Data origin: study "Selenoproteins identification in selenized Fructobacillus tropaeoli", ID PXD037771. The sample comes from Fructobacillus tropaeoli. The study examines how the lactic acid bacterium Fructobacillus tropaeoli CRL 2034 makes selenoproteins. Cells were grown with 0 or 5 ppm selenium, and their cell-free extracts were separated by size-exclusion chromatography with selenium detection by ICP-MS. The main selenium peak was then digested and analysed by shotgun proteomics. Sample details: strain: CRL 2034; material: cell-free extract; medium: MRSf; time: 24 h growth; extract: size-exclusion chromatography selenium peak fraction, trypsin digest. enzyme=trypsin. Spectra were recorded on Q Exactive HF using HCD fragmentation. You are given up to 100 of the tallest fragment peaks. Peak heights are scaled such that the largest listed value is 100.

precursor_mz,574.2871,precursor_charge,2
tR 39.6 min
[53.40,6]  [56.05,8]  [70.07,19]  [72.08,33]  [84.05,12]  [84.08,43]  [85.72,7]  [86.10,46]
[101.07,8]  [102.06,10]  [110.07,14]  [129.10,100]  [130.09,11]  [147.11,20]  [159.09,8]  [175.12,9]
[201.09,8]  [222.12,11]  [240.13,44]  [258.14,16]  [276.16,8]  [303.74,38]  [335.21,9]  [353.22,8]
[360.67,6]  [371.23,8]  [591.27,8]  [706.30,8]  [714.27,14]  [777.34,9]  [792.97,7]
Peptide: EKLADWEEK
Match confidence: confident
Modifications: none | Chemical formula: C51H78N12O18 | Theoretical neutral mass: 1146.5557 Da | Precursor error: +3.4 ppm | Share of listed intensity explained: 65% | Protein: Valine--tRNA ligase (valS, A0A3F3GZL7) | Precursor neutral mass: 1146.560 Da
Annotation: imm E-H2O = 84.05 | imm K-NH3 = 84.08 | imm L/I = 86.10 | a(1) = 102.06 | y(1)-H2O = 129.10 | y(1)-NH3 = 130.09 | y(1) = 147.11 | imm W = 159.09 | b(2)-H2O = 240.13 | b(2) = 258.14 | y(2) = 276.16 | b(3)-H2O = 353.22 | b(3) = 371.23 | y(4) = 591.27 | y(5) = 706.30 | y(6) = 777.34